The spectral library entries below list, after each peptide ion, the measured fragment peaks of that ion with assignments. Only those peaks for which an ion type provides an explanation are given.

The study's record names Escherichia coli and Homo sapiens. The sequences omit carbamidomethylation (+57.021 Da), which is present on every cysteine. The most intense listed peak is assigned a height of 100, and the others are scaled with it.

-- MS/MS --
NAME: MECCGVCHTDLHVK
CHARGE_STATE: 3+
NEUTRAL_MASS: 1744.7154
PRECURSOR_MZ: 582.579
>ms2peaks
110.071 100.00 "imm H"
233.095 84.18 "a2"
104.052 68.41 "imm M"
129.102 64.01 "y1-18"
261.090 39.11 "b2"
133.042 38.65 "imm C(cam)"
496.323 34.72 "y4"
1009.485 33.37 "y8"
246.180 31.10 "y2"
743.823 31.01 "y12^2 M+1"
147.112 29.05 "y1"
712.397 27.17 "y6"
743.320 26.46 "y12^2"
849.456 24.27 "y7"
663.307 21.98 "y11^2"
798.837 19.80 "y13-18^2"
383.239 19.21 "y3"
807.843 18.55 "y13^2"
1165.575 18.52 "y10"
378.089 18.46 "internal CCG"
130.086 16.91 "y1-17"
321.068 14.69 "internal CC"
251.149 14.18 "internal LH"
734.810 14.12 "y12-17^2"
505.247 13.82 "y8^2"
Estimated confidence: confident